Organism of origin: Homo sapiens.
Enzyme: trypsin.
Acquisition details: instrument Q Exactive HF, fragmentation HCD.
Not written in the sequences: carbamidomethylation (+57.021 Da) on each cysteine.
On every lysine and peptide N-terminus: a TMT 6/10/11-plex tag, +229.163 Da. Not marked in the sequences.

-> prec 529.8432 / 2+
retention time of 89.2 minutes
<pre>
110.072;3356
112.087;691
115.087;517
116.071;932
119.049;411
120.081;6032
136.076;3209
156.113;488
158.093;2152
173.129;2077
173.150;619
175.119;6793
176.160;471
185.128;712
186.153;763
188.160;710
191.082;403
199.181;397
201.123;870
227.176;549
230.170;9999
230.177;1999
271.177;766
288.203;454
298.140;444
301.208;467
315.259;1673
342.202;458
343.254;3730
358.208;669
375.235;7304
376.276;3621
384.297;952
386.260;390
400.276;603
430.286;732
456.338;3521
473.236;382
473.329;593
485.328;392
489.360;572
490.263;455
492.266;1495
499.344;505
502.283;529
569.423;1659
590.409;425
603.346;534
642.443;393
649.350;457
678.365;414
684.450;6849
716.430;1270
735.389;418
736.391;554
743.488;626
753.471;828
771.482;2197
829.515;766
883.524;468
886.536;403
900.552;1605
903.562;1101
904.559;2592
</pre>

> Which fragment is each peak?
[(175.119, "y1 +R"), (288.203, "y2 +L"), (375.235, "y3 +S"), (490.263, "y4 +D"), (603.346, "y5 +L"), (716.430, "y6 +L"), (343.254, "b1 +L"), (456.338, "b2 +L"), (569.423, "b3 +L"), (684.450, "b4 +D"), (771.482, "b5 +S"), (158.093, "y1-NH3"), (271.177, "y2-NH3"), (358.208, "y3-NH3"), (473.236, "y4-NH3"), (753.471, "b5-H2O"), (315.259, "a1"), (743.488, "a5"), (173.129, "int(SL-CO)"), (199.181, "int(LL-CO)"), (201.123, "int(SL)"), (227.176, "int(LL)"), (342.202, "int(LLD)"), (112.087, "imm. R-NH3"), (230.170, "whole tag")]

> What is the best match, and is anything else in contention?
1. LLLDSLR | 0.99

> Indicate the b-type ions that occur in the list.
b1, b2, b3, b4 and b5.

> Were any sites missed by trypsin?
No site was missed.

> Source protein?
Alpha-1,6-mannosyl-glycoprotein 2-beta-N-acetylglucosaminyltransferase (MGAT2, Q10469), residues 133 to 139.